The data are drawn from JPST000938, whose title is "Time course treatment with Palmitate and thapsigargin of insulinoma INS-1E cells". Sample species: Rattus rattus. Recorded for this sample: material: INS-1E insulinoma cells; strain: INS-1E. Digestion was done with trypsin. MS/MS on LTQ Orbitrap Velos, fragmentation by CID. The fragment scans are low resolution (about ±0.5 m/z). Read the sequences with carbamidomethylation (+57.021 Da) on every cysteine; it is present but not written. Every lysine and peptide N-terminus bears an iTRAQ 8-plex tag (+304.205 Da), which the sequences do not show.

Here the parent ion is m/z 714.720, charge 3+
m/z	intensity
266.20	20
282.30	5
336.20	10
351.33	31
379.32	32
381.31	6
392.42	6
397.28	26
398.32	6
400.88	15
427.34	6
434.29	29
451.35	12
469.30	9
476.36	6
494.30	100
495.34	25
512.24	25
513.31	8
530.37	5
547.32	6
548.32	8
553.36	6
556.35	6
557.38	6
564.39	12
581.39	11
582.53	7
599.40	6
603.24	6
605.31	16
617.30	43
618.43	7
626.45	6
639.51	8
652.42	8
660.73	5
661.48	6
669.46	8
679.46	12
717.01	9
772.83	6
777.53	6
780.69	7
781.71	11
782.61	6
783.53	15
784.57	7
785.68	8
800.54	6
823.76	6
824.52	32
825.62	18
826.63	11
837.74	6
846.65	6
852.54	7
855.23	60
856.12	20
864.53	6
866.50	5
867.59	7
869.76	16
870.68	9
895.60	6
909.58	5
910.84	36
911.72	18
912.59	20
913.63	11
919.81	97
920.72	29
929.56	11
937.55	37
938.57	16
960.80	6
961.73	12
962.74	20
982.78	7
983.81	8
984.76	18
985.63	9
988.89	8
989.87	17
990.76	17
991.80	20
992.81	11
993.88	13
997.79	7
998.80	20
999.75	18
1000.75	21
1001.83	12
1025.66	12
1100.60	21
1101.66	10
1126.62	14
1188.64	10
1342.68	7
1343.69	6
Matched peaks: 800.54 = y6, 400.88 = y6(2+), 929.56 = y7, 717.01 = y11(2+), 781.71 = y12(2+), 855.23 = y13(2+), 434.29 = b1, 581.39 = b2, 824.52 = b4, 937.55 = b5, 1100.60 = b6, 1342.68 = b8, 785.68 = b10(2+), 984.76 = b13(2+), 427.34 = y3-17, 556.35 = y4-17, 669.46 = y5-17, 783.53 = y6-17, 553.36 = a2, 784.57 = y6-17 M+1, 825.62 = b4 M+1, 938.57 = b5 M+1, 1101.66 = b6 M+1, 1343.69 = b8 M+1
Peptide call: EFENLYIENLELRR
Match probability: 0.99
Modifications: only the fixed ones
Elemental formula: C89[13C]7H152N25[15N]O29
Calculated monoisotopic mass: 2141.1424 Da
Intensity explained: 25%
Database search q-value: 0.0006
Stretches of unproven order: N9-L10, E11-R13